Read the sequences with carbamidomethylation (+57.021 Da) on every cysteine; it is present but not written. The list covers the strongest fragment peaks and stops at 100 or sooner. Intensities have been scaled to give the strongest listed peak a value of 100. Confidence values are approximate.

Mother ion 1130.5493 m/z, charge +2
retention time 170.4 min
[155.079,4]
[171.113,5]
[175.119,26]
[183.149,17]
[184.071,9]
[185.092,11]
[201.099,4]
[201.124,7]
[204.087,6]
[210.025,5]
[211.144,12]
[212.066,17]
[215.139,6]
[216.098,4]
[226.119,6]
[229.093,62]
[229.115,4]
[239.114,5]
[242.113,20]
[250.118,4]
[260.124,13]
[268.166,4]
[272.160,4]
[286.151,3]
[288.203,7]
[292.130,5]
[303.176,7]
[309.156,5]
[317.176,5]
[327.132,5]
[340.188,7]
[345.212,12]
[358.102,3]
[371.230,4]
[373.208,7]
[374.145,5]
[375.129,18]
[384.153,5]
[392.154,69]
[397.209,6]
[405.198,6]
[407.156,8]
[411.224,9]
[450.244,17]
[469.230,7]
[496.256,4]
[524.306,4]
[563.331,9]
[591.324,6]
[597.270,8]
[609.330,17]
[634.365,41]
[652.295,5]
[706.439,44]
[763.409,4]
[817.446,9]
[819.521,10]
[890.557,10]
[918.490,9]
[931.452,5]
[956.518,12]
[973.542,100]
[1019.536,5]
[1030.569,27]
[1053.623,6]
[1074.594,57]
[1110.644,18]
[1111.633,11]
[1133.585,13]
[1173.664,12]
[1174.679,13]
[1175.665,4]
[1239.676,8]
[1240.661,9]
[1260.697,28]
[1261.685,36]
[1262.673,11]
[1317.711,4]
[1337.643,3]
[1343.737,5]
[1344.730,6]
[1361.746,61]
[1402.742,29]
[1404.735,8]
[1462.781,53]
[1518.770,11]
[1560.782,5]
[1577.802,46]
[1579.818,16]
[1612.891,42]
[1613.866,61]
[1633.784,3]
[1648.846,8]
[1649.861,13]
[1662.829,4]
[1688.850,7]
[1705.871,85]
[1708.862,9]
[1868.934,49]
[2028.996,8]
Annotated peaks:
175.119	y1
303.176	y2
450.244	y3
563.331	y4
634.365	y5
763.409	y6
973.542	y8
1074.594	y9
1173.664	y10
1260.697	y11
1361.746	y12
1462.781	y13
1577.802	y14
1648.846	y15
1705.871	y16
1868.934	y17
229.093	b2
392.154	b3
286.151	y2-NH3
956.518	y8-NH3
1343.737	y12-H2O
1344.730	y12-NH3
1560.782	y14-NH3
1688.850	y16-NH3
212.066	b2-NH3
374.145	b3-H2O
375.129	b3-NH3
201.099	a2
183.149	int(PL-CO)
201.124	int(VT)
211.144	int(PL)
292.130	int(YGA)
327.132	int(YY)
340.188	int(PLE)
384.153	int(YYG)
407.156	int(YGAD)
411.224	int(PLEA)
524.306	int(PLEAL)
1649.861	y15 isotope
Candidate: NNYYGADTTSVTPLEALFQR
Confidence: 99%
Modified residues: none
Monoisotopic mass: 2259.0808 Da
Error: +1.4 ppm
Share of listed intensity explained: 58%
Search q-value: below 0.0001
From protein: Rab GDP dissociation inhibitor (G4VC25)
Protein positions: 36-55
Taxon: Schistosoma mansoni
Residues whose order the peaks leave open: P13-L14

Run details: Taxonomy: Schistosoma mansoni. Sample conditions: material: male posterior third (back end); time: adult, 45 days after mouse infection; sex: male. Digestion: trypsin.